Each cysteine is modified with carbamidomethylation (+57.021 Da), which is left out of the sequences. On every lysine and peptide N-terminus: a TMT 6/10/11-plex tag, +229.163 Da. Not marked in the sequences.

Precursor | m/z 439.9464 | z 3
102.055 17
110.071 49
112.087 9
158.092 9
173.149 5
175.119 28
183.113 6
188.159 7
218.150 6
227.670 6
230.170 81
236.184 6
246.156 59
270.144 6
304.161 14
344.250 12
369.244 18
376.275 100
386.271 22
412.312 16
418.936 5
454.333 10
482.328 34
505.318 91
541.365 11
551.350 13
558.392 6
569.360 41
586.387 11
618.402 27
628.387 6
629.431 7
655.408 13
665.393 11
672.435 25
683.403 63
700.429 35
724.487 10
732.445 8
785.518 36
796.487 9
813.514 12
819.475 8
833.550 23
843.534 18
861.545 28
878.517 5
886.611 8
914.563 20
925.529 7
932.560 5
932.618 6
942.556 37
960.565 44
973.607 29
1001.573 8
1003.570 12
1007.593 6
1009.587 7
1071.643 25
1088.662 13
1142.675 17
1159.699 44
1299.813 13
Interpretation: RISNLEK [99%]
Matched intensity: 52% | Cleavages seen: 6 of 6 | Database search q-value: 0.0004 | Organism: Staphylococcus aureus | Precursor neutral mass: 1316.817 Da | Residues the ladder does not order: none
Annotation: immonium E = 102.055, immonium R-17 = 112.087, whole tag = 230.170, y_1 = 376.275, b_1 = 386.271, b_2-17 = 482.328, y_2 = 505.318, a_3 = 558.392, b_3-17 = 569.360, b_3 = 586.387, y_3 = 618.402, a_4 = 672.435, b_4-17 = 683.403, b_4 = 700.429, y_4 = 732.445, a_5 = 785.518, b_5-17 = 796.487, b_5 = 813.514, y_5 = 819.475, a_6 = 914.563, b_6-17 = 925.529, y_6 = 932.560, b_6 = 942.556

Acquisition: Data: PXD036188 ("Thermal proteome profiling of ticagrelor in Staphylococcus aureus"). Source species: Staphylococcus aureus. The sample: tmt mix: ticagrelor doses and temperatures (2D thermal proteome profiling). Protein cleavage by trypsin. Data were collected on Q Exactive.